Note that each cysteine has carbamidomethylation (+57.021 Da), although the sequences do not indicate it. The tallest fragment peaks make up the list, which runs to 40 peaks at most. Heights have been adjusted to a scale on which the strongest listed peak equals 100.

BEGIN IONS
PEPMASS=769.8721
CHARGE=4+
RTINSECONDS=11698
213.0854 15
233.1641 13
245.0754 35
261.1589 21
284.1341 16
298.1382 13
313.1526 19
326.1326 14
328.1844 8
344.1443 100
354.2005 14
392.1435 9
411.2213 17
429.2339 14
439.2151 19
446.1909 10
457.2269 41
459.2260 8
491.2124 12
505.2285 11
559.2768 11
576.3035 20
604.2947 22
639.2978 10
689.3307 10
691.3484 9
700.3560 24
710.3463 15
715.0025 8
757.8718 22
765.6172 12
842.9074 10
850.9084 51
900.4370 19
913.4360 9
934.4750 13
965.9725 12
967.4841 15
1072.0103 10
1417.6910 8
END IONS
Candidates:
1. NPQTHLKDPDMVWDFWSLRPESLHQ - probable
Theoretical neutral mass: 3075.4661 Da
Precursor mass error: -2.2 ppm
Cleavages seen: 9 of 24
Assignments:
  284.1341 y2
  459.2260 b8-NH3^2
  639.2978 b11^2
  691.3484 b6
  700.3560 y11^2
  710.3463 y6
  715.0025 y17^3
  757.8718 y12^2
  765.6172 p-NH3^4
  850.9084 y13^2
  900.4370 y14^2
  934.4750 b8
  965.9725 y15^2
  1072.0103 y17^2

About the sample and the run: This sample is of Homo sapiens origin. Sample conditions: strain: K562; treatment: none (nuclear proteome); extract: nuclear extract, FASP digest; method: label-free, UPS2 spike-in. Dissociation method: HCD.